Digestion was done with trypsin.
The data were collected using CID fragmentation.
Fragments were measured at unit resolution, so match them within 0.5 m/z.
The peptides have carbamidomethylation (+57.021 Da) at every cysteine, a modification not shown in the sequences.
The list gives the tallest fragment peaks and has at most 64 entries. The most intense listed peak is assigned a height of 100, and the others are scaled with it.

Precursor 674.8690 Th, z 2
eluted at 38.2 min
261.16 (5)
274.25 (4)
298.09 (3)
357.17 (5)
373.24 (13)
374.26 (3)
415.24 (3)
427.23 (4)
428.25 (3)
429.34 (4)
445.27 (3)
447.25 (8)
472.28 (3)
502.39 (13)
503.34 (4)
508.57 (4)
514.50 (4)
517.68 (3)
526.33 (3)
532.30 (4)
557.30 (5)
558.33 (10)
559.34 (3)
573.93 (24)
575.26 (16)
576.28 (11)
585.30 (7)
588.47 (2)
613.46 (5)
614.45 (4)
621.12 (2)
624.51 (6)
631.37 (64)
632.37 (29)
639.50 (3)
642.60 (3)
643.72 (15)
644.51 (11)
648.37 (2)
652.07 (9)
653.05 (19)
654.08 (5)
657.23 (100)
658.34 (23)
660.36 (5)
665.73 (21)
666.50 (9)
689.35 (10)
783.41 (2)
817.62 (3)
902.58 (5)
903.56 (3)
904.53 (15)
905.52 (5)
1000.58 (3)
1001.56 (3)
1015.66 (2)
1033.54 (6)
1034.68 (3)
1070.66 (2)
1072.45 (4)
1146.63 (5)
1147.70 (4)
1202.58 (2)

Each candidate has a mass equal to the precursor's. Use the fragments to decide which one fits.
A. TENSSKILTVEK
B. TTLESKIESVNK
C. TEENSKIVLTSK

Pick B, TTLESKIESVNK. Matched ions (b and y): 4 for A, 16 for B and 6 for C.

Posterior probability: 0.99
Assigned peaks: 261.16 -> y2, 447.25 -> y4, 576.28 -> y5, 689.35 -> y6, 817.62 -> y7, 904.53 -> y8, 1033.54 -> y9, 1146.63 -> y10, 573.93 -> y10^2+, 445.27 -> b4, 532.30 -> b5, 660.36 -> b6, 902.58 -> b8, 1202.58 -> b11, 558.33 -> y5-H2O, 298.09 -> b3-H2O, 427.23 -> b4-H2O, 1070.66 -> b10-H2O, 665.73 -> parent-H2O^2+, 903.56 -> b8 M+1, 905.52 -> y8 M+1, 1034.68 -> y9 M+1, 1147.70 -> y10 M+1